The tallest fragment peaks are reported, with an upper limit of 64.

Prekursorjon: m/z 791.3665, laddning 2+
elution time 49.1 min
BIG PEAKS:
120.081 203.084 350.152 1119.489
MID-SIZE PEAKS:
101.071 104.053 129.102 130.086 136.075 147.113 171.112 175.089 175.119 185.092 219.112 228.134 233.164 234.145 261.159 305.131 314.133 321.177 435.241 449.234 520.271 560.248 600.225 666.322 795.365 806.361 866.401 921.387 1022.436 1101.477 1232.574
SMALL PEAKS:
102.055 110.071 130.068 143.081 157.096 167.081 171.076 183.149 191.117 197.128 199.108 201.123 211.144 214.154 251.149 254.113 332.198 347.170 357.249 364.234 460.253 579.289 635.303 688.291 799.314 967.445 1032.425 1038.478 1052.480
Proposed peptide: MAFLPTDGNDAQSSK
Certainty: 99%
Modifications: none | Formula: C66H104N18O25S | Theoretical neutral mass: 1580.7141 Da | Explained intensity: 80% | Bonds covered: 12 of 14 | Neutral mass: 1580.718 Da | Residues the ladder does not order: M1-A2, G8-N9
Peak labels: [(350.15, "b3"), (120.08, "F immonium"), (1119.49, "y11"), (203.08, "b2"), (560.25, "y11++"), (175.09, "a2"), (806.36, "y8"), (233.16, "internal-FL-CO"), (520.27, "y5"), (921.39, "y9"), (1022.44, "y10"), (129.10, "y1-H2O"), (1101.48, "y11-H2O"), (219.11, "internal-AF"), (104.05, "M immonium"), (101.07, "Q immonium"), (171.11, "internal-PT-CO"), (147.11, "y1"), (600.23, "internal-PTDGND"), (321.18, "y3"), (449.23, "y4"), (1232.57, "y12"), (234.15, "y2"), (130.09, "y1-NH3"), (314.13, "internal-PTD"), (261.16, "internal-FL"), (199.11, "internal-PT"), (635.30, "y6"), (183.15, "internal-LP-CO"), (211.14, "internal-LP"), (332.20, "internal-AFL"), (191.12, "internal-AF-CO")]

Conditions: The analysed material came from Drosophila melanogaster. Digestion enzyme: trypsin. Instrument = Q Exactive; fragmentation = HCD.